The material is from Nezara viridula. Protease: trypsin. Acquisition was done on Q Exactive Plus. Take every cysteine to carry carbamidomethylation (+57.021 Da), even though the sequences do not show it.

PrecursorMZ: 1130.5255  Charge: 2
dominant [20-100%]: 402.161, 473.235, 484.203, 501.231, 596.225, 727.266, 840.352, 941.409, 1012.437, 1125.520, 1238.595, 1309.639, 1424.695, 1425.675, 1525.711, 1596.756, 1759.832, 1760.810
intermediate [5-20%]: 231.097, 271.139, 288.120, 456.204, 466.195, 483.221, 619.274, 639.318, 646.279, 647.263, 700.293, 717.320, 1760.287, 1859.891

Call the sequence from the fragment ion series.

The precursor's neutral mass is 2259.036 Da, given m/z 1130.5255 and charge 2+.

y ladder (C-terminus first), start = water + proton (19.018):
y? 596.225: +577.207 = residues left unassigned
y? 727.266: +131.041 = M
y? 840.352: +113.086 = L/I
y? 941.409: +101.057 = T
y? 1012.437: +71.028 = A
y? 1125.520: +113.083 = L/I
y? 1238.595: +113.075 = L/I
y? 1309.639: +71.044 = A
y? 1525.711: +216.072 = possibly D + T, or E + S
y? 1596.756: +71.045 = A
y? 1759.832: +163.076 = Y
Between the last y ion and the whole peptide (MH+): 500.21 = residues left unassigned

b ions, from the N-terminus, starting at a proton (1.007):
b2 231.097: +230.090 = possibly E + T, or M + V
b3 288.120: +57.023 = G
b4 402.161: +114.041 = N
b5 501.231: +99.070 = V

So far the sequence reads [230.090 Da]GNVYA[216.072 Da]ALLATLM[577.207 Da], with masses in place of the unread parts. Mass does not tell L from I, so L stands for either.

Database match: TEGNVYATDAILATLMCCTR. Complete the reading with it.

Gap 230.090 -> TE (230.090)
Gap 216.072 -> TD (216.075)
Gap 577.207 -> C[Carbamidomethyl]C[Carbamidomethyl]TR (577.210)
Calculated mass 2259.033 Da; observed 2259.036 Da.

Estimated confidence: 99%
Annotation:
231.097 → b2
271.139 → GNV internal
288.120 → b3
402.161 → b4
473.235 → a5
483.221 → b5-H2O
484.203 → b5-NH3
501.231 → b5
596.225 → y4
646.279 → b6-H2O
647.263 → b6-NH3
717.320 → b7-H2O
727.266 → y5
840.352 → y6
941.409 → y7
1012.437 → y8
1125.520 → y9
1238.595 → y10
1309.639 → y11
1525.711 → y13
1596.756 → y14
1759.832 → y15